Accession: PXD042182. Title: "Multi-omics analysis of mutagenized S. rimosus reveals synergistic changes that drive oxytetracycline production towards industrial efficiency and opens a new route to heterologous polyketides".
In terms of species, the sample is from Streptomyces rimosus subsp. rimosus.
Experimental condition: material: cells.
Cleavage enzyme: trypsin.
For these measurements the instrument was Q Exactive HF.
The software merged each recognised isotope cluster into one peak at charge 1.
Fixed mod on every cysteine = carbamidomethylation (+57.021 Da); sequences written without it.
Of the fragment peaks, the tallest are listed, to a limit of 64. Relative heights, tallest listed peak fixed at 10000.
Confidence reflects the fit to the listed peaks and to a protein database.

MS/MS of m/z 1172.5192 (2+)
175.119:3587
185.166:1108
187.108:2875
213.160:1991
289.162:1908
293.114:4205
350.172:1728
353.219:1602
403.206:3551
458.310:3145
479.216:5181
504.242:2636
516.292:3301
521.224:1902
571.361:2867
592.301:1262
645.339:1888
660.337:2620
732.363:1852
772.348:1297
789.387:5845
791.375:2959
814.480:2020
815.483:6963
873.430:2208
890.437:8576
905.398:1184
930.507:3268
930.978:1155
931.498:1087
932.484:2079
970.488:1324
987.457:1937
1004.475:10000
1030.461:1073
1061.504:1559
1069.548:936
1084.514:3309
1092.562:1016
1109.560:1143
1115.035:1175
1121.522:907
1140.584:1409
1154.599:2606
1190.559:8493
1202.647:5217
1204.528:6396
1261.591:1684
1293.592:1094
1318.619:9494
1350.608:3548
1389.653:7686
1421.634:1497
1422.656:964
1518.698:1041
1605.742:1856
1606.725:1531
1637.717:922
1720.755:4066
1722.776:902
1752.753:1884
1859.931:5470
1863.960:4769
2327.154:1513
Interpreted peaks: nothing assigned
Interpretation: none found